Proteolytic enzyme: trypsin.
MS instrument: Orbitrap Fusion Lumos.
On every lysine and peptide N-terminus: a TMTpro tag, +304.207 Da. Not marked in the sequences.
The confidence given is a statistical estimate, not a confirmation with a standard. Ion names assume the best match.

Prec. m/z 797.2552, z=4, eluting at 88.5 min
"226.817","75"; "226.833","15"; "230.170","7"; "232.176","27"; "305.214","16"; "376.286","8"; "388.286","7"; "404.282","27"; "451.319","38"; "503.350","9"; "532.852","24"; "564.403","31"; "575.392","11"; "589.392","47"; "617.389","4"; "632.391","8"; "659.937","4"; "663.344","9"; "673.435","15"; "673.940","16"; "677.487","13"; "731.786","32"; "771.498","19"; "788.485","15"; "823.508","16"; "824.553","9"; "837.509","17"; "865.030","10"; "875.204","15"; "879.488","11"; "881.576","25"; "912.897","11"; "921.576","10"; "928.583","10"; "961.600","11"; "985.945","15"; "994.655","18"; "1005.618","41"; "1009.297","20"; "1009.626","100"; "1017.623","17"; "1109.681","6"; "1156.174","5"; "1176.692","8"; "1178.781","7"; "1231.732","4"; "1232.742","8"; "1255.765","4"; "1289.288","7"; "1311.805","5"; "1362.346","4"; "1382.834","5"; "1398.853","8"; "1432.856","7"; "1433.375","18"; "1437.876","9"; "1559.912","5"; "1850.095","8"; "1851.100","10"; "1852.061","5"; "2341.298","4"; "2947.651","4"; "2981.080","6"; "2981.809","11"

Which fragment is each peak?
589.392 b5(2+); 451.319 y1; 564.403 y2; 404.282 b1; 881.576 y5; 532.852 b4(2+); 771.498 y8(2+); 994.655 y6; 305.214 cleaved tag; 673.940 b7(2+) 13C; 673.435 b7(2+); 677.487 y3; 824.553 y4; 503.350 b2; 376.286 a1; 632.391 b3; 1109.681 y7; 1311.805 b16(2+)

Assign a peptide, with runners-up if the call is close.
#1 VVEKLPAIADKDIGFILK (high)

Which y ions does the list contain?
y1, y2, y3, y4, y5, y6, y7 and y8.

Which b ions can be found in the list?
b1, b2, b3, b4, b5, b7 and b16.

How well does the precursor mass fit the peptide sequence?
That is an error of -0.9 ppm, since the calculated m/z is 797.2559.

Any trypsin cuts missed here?
Cleavage was missed after K4 and K11, for a total of 2.